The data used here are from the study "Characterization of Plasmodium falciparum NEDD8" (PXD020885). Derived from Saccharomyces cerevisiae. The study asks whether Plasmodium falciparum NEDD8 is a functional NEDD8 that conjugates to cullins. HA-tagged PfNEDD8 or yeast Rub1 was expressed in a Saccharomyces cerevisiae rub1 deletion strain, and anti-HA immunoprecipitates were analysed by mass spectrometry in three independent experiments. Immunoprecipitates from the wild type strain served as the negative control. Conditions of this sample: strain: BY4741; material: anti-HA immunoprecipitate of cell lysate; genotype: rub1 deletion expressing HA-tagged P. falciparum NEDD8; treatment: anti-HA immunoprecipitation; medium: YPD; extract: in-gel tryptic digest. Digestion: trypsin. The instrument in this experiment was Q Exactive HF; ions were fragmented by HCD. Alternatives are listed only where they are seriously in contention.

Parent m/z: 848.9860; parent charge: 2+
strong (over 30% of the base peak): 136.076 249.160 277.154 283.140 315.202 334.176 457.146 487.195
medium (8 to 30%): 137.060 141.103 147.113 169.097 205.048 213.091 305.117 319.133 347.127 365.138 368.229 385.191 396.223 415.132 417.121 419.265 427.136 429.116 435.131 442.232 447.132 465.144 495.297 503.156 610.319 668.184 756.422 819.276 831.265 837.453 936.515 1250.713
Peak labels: y1 (147.11), y3 (315.20), y7 (756.42), y12 (1250.71), b2 (277.15), b3 (334.18), a2 (249.16), int. PA-CO (141.10), int. PA (169.10), int. PAN (283.14), int. LPAN (396.22), int. NLVD (442.23), int. PANLVD (610.32), imm(Y) (136.08)
First choice: YLGLPANLVDLNVPAK 75%; other 25%